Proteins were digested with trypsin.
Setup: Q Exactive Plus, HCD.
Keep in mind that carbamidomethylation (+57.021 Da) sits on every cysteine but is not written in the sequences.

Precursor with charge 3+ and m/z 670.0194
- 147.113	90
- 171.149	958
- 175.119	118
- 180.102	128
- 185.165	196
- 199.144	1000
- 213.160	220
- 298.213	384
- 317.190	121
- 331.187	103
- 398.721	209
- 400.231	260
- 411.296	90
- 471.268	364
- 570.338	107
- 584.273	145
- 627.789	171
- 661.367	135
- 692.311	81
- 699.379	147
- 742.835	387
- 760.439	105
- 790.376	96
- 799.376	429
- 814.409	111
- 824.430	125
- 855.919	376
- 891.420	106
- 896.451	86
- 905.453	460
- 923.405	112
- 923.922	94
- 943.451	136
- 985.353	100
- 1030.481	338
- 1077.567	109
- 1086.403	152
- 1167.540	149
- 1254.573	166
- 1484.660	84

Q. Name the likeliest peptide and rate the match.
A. VVVLLTESHSEDEVAGPAR (99%)

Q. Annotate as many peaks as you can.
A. a2 171.149, y1 175.119, internal VL-CO 185.165, b2 199.144, internal VL 213.160, b3 298.213, y4 400.231, b4 411.296, y5 471.268, y6 570.338, y11 2+ 584.273, y12 2+ 627.789, y13 2+ 692.311, y7 699.379, y14 2+ 742.835, y15-H2O 2+ 790.376, y15 2+ 799.376, y8 814.409, y16 2+ 855.919, y17-H2O 2+ 896.451, y17 2+ 905.453, y9 943.451, y10 1030.481, y11 1167.540, y12 1254.573, y14 1484.660

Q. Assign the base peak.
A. That's b2 at m/z 199.144, in other words the first 2 residues (VV), charge 1+.

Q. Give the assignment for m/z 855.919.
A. The peak at m/z 855.919 belongs to y16 2+, i.e. the last 16 residues (LLTESHSEDEVAGPAR), charge 2+.